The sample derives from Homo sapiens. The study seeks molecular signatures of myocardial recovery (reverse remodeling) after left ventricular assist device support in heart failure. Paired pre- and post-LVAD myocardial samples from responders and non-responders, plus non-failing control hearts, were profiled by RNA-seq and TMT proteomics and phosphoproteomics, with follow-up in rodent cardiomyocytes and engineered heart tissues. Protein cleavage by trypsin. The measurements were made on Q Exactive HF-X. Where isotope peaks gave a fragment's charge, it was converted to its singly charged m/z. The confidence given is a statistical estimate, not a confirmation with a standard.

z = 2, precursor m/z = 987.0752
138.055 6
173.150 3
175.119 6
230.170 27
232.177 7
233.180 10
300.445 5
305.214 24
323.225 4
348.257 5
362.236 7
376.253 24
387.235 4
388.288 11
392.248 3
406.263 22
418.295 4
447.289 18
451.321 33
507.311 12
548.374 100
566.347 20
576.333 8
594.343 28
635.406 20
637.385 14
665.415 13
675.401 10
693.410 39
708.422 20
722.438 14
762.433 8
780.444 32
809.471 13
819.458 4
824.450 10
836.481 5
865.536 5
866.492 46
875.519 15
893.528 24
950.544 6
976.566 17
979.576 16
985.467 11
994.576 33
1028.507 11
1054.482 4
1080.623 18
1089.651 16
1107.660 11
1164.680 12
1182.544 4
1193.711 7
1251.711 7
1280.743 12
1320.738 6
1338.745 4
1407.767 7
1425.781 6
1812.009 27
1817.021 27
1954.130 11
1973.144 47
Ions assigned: 305.214 intact tag; 406.263 b(1); 451.321 y(1); 507.311 b(2); 548.374 y(2); 566.347 a(3); 576.333 b(3)-H2O; 594.343 b(3); 635.406 y(3); 665.415 a(4); 675.401 b(4)-H2O; 693.410 b(4); 722.438 y(4); 762.433 b(5)-H2O; 780.444 b(5); 809.471 y(5); 865.536 a(6); 866.492 y(6); 875.519 b(6)-H2O; 893.528 b(6); 976.566 b(7)-H2O; 979.576 y(7); 994.576 b(7); 1080.623 y(8); 1089.651 b(8)-H2O; 1107.660 b(8); 1164.680 b(9); 1193.711 y(9); 1251.711 b(10); 1280.743 y(10); 1320.738 b(11)-H2O; 1338.745 b(11); 1407.767 b(12)-H2O; 1425.781 b(12); 1973.144 precursor
ID: [TMTpro]-TTSVSLTIGSSSPK[TMTpro]
Conf.: 0.99
Modified residues: a TMTpro tag on the N-terminus and a TMTpro tag on K14; Elemental formula: C73[13C]14H151N17[15N]4O29; Theoretical neutral mass: 1972.1338 Da; Precursor mass error: +1.1 ppm; Cleavages seen: 13 of 13; Organism: Homo sapiens; Observed mass: 1972.136 Da